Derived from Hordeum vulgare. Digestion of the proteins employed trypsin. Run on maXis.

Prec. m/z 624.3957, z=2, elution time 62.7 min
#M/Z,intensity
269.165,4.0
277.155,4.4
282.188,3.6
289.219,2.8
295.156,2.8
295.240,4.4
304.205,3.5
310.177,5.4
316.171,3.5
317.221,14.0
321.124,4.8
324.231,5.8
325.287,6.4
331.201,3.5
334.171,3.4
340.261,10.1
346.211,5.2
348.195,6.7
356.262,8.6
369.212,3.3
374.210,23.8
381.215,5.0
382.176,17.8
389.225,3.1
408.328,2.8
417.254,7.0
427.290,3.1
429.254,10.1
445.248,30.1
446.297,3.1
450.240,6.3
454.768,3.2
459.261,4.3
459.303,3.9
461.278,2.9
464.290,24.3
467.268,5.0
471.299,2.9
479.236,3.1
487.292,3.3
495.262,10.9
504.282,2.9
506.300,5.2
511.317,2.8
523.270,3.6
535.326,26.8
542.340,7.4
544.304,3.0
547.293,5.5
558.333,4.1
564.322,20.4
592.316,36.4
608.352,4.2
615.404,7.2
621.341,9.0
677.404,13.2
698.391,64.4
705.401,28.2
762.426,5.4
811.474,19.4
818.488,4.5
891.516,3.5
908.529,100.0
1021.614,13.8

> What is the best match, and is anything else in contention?
ILLPLYAFLGK
Confidence: 0.99
Runners-up: none

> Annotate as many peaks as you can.
y3: 317.221
y4: 464.290
y5: 535.326
y6: 698.391
y7: 811.474
y8: 908.529
y8^2: 454.768
y9: 1021.614
b3: 340.261
internal-LY: 277.155
internal-LLP: 324.231
internal-LYA: 348.195
internal-PLY: 374.210
internal-YAF: 382.176
internal-PLYA: 445.248
internal-LPLY: 487.292
internal-LYAF: 495.262
internal-PLYAF: 592.316
internal-PLYAFL: 705.401